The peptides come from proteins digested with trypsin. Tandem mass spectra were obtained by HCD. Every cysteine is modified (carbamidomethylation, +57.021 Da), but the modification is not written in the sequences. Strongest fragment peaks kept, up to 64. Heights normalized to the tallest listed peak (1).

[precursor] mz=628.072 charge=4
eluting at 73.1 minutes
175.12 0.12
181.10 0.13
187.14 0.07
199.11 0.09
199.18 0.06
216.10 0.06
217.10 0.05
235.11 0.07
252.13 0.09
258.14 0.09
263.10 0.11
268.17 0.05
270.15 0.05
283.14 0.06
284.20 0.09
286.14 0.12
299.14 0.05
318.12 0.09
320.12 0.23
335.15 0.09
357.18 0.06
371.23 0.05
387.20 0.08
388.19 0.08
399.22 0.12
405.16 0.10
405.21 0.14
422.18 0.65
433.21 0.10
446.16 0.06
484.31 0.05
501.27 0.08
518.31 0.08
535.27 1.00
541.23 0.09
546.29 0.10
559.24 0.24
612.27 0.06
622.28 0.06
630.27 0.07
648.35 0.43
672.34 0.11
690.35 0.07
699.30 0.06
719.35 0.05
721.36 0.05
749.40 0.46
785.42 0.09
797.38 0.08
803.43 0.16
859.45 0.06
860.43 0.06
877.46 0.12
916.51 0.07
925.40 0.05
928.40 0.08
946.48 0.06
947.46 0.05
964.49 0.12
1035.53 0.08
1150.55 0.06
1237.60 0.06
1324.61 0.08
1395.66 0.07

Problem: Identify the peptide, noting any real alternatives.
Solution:
#1 FDGLLLSGLPTASSDASQTLISCR (confidence 0.99)

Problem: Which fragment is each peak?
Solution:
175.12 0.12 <y1+>
181.10 0.13 <internal PT-H2O>
187.14 0.07 <unassigned>
199.11 0.09 <internal PT>
199.18 0.06 <unassigned>
216.10 0.06 <internal SQ>
217.10 0.05 <unassigned>
235.11 0.07 <a2+>
252.13 0.09 <internal PTA-H2O>
258.14 0.09 <internal LSG>
263.10 0.11 <b2+>
268.17 0.05 <internal GLP>
270.15 0.05 <internal PTA>
283.14 0.06 <unassigned>
284.20 0.09 <internal GLL>
286.14 0.12 <internal DGL>
299.14 0.05 <unassigned>
318.12 0.09 <y2-NH3+>
320.12 0.23 <b3+>
335.15 0.09 <y2+>
357.18 0.06 <internal PTAS>
371.23 0.05 <internal LLSG>
387.20 0.08 <unassigned>
388.19 0.08 <internal ASQT>
399.22 0.12 <internal DGLL>
405.16 0.10 <y3-NH3+>
405.21 0.14 <a4+>
422.18 0.65 <y3+>
433.21 0.10 <b4+>
446.16 0.06 <unassigned>
484.31 0.05 <unassigned>
501.27 0.08 <unassigned>
518.31 0.08 <unassigned>
535.27 1.00 <y4+>
541.23 0.09 <unassigned>
546.29 0.10 <b5+>
559.24 0.24 <unassigned>
612.27 0.06 <unassigned>
622.28 0.06 <unassigned>
630.27 0.07 <unassigned>
648.35 0.43 <y5+>
672.34 0.11 <unassigned>
690.35 0.07 <unassigned>
699.30 0.06 <unassigned>
719.35 0.05 <unassigned>
721.36 0.05 <unassigned>
749.40 0.46 <y6+>
785.42 0.09 <b8-H2O+>
797.38 0.08 <y15++>
803.43 0.16 <b8+>
859.45 0.06 <y7-H2O+>
860.43 0.06 <y7-NH3+>
877.46 0.12 <y7+>
916.51 0.07 <b9+>
925.40 0.05 <unassigned>
928.40 0.08 <unassigned>
946.48 0.06 <y8-H2O+>
947.46 0.05 <y8-NH3+>
964.49 0.12 <y8+>
1035.53 0.08 <y9+>
1150.55 0.06 <y10+>
1237.60 0.06 <unassigned>
1324.61 0.08 <y12+>
1395.66 0.07 <y13+>

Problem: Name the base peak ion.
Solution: At m/z 535.27 the ion is y4+, which denotes the last 4 residues (ISCR), charge 1+.

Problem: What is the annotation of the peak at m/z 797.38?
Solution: The annotation at m/z 797.38 is y15++, which stands for the last 15 residues (PTASSDASQTLISCR), charge 2+.

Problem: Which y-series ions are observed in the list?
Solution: y1, y2, y3, y4, y5, y6, y7, y8, y9, y10, y12, y13 and y15.